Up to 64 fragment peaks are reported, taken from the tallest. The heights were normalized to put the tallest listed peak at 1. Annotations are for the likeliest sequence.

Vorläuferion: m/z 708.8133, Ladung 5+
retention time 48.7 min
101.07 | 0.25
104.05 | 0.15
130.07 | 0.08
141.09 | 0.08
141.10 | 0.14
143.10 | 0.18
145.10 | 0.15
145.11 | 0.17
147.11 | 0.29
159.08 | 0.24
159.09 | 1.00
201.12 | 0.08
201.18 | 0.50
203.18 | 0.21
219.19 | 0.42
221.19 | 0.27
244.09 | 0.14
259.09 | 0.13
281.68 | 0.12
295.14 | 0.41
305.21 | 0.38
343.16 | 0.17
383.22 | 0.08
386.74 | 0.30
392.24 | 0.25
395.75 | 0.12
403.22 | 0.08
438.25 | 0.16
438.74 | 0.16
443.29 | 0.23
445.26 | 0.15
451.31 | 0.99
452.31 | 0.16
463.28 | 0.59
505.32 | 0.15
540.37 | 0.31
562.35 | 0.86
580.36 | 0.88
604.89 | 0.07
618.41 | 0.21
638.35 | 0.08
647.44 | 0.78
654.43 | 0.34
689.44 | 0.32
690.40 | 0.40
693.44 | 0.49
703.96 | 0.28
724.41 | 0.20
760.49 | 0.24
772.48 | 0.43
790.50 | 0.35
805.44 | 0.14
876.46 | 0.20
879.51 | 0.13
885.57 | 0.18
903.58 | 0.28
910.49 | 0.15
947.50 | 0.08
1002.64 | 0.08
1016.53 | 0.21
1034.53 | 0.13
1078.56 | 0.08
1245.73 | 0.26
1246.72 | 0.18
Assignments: y1 451.31; y3 647.44; y4^2 540.37; y5^2 604.89; y6^2 654.43; y7^2 703.96; b1 392.24; b2 463.28; b3 562.35; b4 690.40; b5 805.44; b6 876.46; b7 947.50; b8 1034.53; b2-18 445.26; b8-18 1016.53; internal-VQN(deam) 343.16; Imm-Q 101.07; Imm-M 104.05; intact tag 305.21
Candidate: (itraq8)-SAVQN(deam)AASIAGMVLTTEALVVEK(itraq8)PVK(itraq8) 0.98
Mods: an iTRAQ 8-plex tag on the N-terminus, deamidation on N5, an iTRAQ 8-plex tag on K23 and an iTRAQ 8-plex tag on K26
Calculated mass: 3539.0412 Da
Precursor error: -3.1 ppm
Explained intensity: 39%
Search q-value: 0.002
Source protein: Chaperonin GroEL (groEL2, B0JMZ9)
Location: 504-529
Organism: Microcystis aeruginosa
Measured neutral mass: 3539.030 Da

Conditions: Sample: Microcystis aeruginosa. Recorded for this sample: strain: FACHB-905; material: cells; medium: BG-11 with varied phosphorus; time: 7 days; mixed conditions: phosphorus 5.4 mg/L (2 replicates), 0.054 mg/L (3 replicates), 0 mg/L (3 replicates); fraction: SCX fraction 9. Proteins were subjected to digestion with trypsin. Fragmentation was carried out by HCD, with Q Exactive HF as the instrument.